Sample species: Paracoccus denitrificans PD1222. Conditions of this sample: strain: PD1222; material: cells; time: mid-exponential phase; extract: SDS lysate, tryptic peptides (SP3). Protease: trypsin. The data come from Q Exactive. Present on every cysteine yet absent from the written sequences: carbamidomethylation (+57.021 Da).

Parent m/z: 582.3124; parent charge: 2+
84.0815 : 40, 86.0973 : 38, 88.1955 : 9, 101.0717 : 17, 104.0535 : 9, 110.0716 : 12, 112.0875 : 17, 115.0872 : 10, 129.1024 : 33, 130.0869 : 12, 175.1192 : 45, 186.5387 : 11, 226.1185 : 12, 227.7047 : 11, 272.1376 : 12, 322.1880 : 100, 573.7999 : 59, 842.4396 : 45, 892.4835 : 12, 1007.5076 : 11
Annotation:
84.08 → immonium K-NH3
86.10 → immonium L/I
112.09 → immonium R-NH3
175.12 → y1
272.14 → b2
322.19 → y2
573.80 → precursor-NH3^2+
842.44 → b7
892.48 → y7
1007.51 → y8
Ranking:
#1 RDKEIAEFR [high]
Molecular formula: C50H82N16O16 | Calculated mass: 1162.6095 Da | Precursor mass error: +0.7 ppm | Share of listed intensity explained: 74% | Backbone bonds with an ion: 4 of 8 | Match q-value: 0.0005 | Organism: Paracoccus denitrificans